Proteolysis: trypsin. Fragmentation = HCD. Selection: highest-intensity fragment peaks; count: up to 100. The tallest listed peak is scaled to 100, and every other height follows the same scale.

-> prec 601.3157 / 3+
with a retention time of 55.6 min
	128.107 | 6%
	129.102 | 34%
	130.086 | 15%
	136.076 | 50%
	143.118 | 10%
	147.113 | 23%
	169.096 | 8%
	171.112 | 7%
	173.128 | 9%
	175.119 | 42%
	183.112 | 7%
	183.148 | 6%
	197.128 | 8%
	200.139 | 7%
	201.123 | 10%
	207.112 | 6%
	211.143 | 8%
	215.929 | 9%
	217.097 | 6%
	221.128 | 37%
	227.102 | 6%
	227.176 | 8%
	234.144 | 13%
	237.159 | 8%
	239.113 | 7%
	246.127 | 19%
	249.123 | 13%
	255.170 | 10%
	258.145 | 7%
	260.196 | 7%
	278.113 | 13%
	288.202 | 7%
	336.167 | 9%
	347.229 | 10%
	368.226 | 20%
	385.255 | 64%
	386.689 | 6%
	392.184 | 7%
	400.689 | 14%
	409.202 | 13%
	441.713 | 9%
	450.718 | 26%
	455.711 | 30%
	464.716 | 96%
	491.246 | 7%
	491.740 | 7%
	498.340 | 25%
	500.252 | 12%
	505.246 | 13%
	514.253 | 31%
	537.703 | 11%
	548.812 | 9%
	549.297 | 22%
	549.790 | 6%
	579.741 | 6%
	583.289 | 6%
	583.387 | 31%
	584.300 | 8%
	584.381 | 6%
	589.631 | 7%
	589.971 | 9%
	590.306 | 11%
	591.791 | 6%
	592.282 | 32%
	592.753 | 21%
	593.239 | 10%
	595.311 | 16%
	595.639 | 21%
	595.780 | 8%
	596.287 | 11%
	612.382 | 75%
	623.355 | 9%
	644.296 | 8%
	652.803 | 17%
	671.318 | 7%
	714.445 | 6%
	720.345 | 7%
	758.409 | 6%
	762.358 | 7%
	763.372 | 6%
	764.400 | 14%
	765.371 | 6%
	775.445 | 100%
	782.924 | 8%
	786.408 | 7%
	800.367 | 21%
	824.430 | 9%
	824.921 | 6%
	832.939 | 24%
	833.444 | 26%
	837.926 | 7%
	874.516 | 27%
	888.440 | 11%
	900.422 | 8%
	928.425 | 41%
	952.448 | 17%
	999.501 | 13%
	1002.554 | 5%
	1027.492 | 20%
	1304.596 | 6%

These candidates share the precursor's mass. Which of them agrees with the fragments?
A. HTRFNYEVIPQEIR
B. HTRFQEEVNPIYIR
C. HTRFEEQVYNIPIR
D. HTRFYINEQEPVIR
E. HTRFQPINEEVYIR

HTRFEEQVYNIPIR, candidate C. How many b and y ions does each candidate match? 4 for A, 10 for B, 20 for C, 5 for D and 4 for E.

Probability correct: 99%
Interpreted peaks: imm(Y) (136.08), y1 (175.12), internal IP-CO (183.15), internal IP (211.14), b2 (239.11), internal YN (278.11), y2 (288.20), b5++ (336.17), y3-NH3 (368.23), y3 (385.26), b6++ (400.69), b7-H2O++ (455.71), b7++ (464.72), y4 (498.34), b8-H2O++ (505.25), b8++ (514.25), precursor-H2O+++ (595.31), precursor-NH3+++ (595.64), b9++ (595.78), b9++ iso1 (596.29), y5 (612.38), b10-NH3++ (644.30), b10++ (652.80), b5 (671.32), y6 (775.45), b6 (800.37), y13-NH3++ (824.43), y13++ (832.94), y13++ iso1 (833.44), y7 (874.52), b7 (928.43), a8 (999.50), b8 (1027.49), b10 (1304.60)